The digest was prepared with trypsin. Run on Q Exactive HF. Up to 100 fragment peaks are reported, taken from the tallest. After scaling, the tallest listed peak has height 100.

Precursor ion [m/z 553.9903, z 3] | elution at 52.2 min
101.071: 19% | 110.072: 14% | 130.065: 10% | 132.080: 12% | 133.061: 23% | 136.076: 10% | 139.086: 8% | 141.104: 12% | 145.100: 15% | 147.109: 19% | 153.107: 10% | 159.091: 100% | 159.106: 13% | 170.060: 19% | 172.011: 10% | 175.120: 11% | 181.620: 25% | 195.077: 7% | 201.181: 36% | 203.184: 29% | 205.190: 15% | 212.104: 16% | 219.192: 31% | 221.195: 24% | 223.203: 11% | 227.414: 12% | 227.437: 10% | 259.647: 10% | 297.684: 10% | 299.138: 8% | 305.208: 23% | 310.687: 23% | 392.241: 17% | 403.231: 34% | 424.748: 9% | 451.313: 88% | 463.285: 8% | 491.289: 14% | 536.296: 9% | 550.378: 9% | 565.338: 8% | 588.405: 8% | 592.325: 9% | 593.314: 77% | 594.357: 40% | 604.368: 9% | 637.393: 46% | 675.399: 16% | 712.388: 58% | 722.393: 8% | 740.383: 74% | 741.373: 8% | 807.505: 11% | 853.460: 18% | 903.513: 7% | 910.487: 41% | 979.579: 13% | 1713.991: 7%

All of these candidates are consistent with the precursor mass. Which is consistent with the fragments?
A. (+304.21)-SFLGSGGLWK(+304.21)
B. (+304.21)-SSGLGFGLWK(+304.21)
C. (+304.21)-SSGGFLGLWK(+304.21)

C, i.e. (+304.21)-SSGGFLGLWK(+304.21). Matched fragment ions of the b and y series: 6 for A, 7 for B and 9 for C.

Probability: 0.99
Ion assignments: 159.091 -> imm(W); 305.208 -> intact tag; 310.687 -> y2-NH3^2; 392.241 -> b1; 451.313 -> y1; 536.296 -> b3; 593.314 -> b4; 637.393 -> y2; 712.388 -> a5; 740.383 -> b5; 807.505 -> y4; 853.460 -> b6; 910.487 -> b7